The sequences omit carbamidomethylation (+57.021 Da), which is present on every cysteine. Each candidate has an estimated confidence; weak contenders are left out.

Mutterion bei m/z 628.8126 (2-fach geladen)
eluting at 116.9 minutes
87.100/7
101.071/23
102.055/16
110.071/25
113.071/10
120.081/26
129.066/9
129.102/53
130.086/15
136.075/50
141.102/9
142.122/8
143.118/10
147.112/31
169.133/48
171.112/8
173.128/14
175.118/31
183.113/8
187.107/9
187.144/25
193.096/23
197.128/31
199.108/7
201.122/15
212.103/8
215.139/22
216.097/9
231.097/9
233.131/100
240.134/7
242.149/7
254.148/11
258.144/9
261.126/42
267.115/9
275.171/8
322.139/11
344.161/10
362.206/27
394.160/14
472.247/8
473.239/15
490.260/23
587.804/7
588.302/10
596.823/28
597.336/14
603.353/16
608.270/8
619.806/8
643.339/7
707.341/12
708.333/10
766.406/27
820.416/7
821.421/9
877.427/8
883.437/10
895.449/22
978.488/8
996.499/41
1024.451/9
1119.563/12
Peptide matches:
#1 M[+15.9949]LTEYIQSQK, 99%
Mods: oxidation on M1
Intensity explained: 58%
Bond coverage: 7 of 9
Source protein: Regulation of nuclear pre-mRNA domain-containing protein 1B isoform X1 (rprd1b, A0A8M2B9C1)
Species: Danio rerio
Neutral mass: 1255.611 Da
Ion assignments:
immonium Q	101.071
immonium E	102.055
y1-18	129.102
y1-17	130.086
immonium Y	136.075
y1	147.112
internal-LT-28	187.144
b2-64	197.128
internal-LT	215.139
internal-QS	216.097
internal-TE	231.097
a2	233.131
internal-IQ	242.149
y2-17	258.144
b2	261.126
y2	275.171
b3-18	344.161
y3	362.206
internal-TEY	394.160
y4-18	472.247
y4-17	473.239
y4	490.260
parent-18(2+)	619.806
y6	766.406
y7	895.449
y8-18	978.488
y8	996.499

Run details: The analysed material came from Danio rerio. Sample details: material: whole brain homogenate. The peptides come from proteins digested with trypsin. The experiment used Q Exactive as its mass spectrometer.